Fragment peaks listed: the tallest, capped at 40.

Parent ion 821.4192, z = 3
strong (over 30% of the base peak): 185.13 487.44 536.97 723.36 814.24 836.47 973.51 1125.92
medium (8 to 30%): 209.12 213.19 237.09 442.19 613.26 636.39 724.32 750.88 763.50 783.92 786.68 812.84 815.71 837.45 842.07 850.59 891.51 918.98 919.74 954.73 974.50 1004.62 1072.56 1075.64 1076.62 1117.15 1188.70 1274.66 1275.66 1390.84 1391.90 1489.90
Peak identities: {"y5+": 636.39, "y6+ +S": 723.36, "y7+ +L": 836.47, "y8+ +H": 973.51, "y9+ +V": 1072.56, "y9++": 536.97, "y11+ +SD": 1274.66, "y14++ +LAI": 786.68, "y15++ +Q": 850.59, "y16++ +H": 918.98, "y16+++": 613.26, "y17++ +A": 954.73, "y20++ +NDL": 1125.92, "y20+++": 750.88, "y21+++ +V": 783.92, "b2+ +LV": 213.19, "b4+ +ND": 442.19, "b7+ +LAH": 763.50, "b8+ +Q": 891.51, "b9+ +L": 1004.62, "b10+ +A": 1075.64, "b11+ +I": 1188.70, "b13+ +SD": 1390.84, "b14+ +V": 1489.90, "b15++ +H": 814.24, "a2+": 185.13, "precursor-H2O+++": 815.71, "y6+ 13C": 724.32, "y7+ 13C": 837.45, "y8+ 13C": 974.50, "b10+ 13C": 1076.62, "b13+ 13C": 1391.90}
Call: LVNDLAHQLAISDVHLSMENSR
Confidence: 99%
Modified residues: none; Precursor error: -1.0 ppm; Observed mass: 2461.236 Da

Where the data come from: The sample was prepared from Mus musculus. Sample conditions: strain: C57BL/6J; material: sciatic nerve myelin fraction (pooled nerves); extract: myelin isolated by sucrose gradient ultracentrifugation. Cleavage enzyme: trypsin. Instrument: Orbitrap Fusion Lumos; fragmentation: HCD. Low-resolution MS/MS; allow 0.5 m/z on fragment masses.